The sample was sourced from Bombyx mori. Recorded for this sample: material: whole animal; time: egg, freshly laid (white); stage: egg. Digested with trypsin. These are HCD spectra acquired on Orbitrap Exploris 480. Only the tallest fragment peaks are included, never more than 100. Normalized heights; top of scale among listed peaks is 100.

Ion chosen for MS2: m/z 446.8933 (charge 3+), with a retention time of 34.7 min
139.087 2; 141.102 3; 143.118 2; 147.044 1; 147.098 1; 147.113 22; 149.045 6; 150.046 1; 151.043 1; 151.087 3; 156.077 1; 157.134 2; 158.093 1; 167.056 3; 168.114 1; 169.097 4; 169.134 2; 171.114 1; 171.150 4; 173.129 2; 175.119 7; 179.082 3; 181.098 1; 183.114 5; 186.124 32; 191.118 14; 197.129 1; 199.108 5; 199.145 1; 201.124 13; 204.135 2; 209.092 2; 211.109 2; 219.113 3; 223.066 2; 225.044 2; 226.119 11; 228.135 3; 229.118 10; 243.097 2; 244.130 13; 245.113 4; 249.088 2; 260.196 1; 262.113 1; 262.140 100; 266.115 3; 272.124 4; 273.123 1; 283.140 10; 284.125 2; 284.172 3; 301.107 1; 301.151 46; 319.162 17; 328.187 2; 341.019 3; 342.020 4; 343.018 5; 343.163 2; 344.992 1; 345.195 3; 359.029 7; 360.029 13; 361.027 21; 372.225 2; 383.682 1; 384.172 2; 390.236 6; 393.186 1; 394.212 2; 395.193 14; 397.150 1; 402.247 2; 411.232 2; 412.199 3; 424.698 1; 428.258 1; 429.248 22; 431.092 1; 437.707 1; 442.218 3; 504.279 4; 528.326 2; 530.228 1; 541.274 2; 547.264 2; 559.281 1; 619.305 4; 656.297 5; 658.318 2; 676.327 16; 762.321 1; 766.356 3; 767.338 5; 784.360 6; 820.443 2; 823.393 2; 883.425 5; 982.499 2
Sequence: GAVEVVQDEQHK
Match confidence: 0.99
Competing matches: n/a
Modified residues: none | Molecular formula: C56H91N17O21 | Monoisotopic mass: 1337.6575 Da | Mass error: +0.4 ppm | Bond coverage: 8 of 11 | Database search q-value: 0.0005 | Order taken from the database: G1-V3, E9-Q10
What each peak is:
y1: 147.11
b3: 228.14
y2: 284.17
internal VEV: 328.19
internal VQD: 343.16
y6-H2O++: 383.68
y6-NH3++: 384.17
y7++: 442.22
y4: 541.27
y9-H2O++: 547.26
y5: 656.30
y6-H2O: 766.36
y6-NH3: 767.34
y6: 784.36
y7: 883.43
y8: 982.50